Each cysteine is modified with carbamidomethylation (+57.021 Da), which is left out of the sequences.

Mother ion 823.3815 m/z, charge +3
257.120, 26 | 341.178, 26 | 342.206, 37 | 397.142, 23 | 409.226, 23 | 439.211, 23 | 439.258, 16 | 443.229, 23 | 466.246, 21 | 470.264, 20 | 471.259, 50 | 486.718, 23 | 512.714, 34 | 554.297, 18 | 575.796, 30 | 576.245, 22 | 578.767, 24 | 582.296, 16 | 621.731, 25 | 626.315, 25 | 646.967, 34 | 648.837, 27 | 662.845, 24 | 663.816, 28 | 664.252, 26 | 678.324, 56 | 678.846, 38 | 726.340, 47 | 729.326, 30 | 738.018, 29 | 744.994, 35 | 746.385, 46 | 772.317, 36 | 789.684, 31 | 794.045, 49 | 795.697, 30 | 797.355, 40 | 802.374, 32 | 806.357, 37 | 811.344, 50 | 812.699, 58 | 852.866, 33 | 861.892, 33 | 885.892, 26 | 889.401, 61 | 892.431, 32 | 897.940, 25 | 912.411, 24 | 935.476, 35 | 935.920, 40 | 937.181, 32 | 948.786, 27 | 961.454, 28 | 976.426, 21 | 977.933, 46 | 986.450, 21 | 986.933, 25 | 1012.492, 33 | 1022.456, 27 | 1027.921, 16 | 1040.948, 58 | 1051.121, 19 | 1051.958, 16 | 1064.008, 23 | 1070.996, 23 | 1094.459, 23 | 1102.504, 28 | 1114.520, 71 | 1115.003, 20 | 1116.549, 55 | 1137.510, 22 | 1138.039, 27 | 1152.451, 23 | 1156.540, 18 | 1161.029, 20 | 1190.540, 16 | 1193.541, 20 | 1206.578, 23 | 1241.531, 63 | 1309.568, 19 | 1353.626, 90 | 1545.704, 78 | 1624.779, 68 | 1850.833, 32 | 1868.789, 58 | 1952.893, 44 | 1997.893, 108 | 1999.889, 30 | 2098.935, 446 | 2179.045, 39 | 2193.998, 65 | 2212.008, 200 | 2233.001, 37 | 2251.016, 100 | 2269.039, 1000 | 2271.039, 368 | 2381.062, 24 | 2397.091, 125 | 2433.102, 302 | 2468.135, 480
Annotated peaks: [(889.401, "y7"), (1114.520, "y9 +PQ"), (1997.893, "y16"), (2098.935, "y17 +T"), (2212.008, "y18 +L"), (2269.039, "y19 +G"), (2397.091, "y20 +Q"), (257.120, "b3 +AQG"), (471.259, "b5 +LT"), (1094.459, "b10"), (1241.531, "b11 +F"), (1161.029, "b20++"), (678.846, "y11-H2O++"), (1040.948, "y17-H2O++"), (2193.998, "y18-H2O"), (2251.016, "y19-H2O"), (1190.540, "y20-NH3++"), (2468.135, "p"), (341.178, "internal-PDK")]
Top hit: AQGLTEEDIVFLPQPDKCIQE and a calcium ion in place of two protons (+37.947 Da), position not fixed by the fragments [strong, 90%]
Protein match: Prostaglandin-H2 D-isomerase (Ptgds, O09114)
Protein's organism: Mus musculus
Observed mass: 2467.123 Da

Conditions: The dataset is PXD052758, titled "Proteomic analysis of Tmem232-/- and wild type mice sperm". The analysed material came from Mus musculus. Recorded for this sample: material: sperm from caudal epididymis; time: 8 weeks old; multiplexed genotypes: Tmem232 knockout and wild type. Proteins were subjected to digestion with trypsin. The instrument was timsTOF Pro. The peak lists were processed by MaxQuant, which moves fragments of known charge to their 1+ m/z.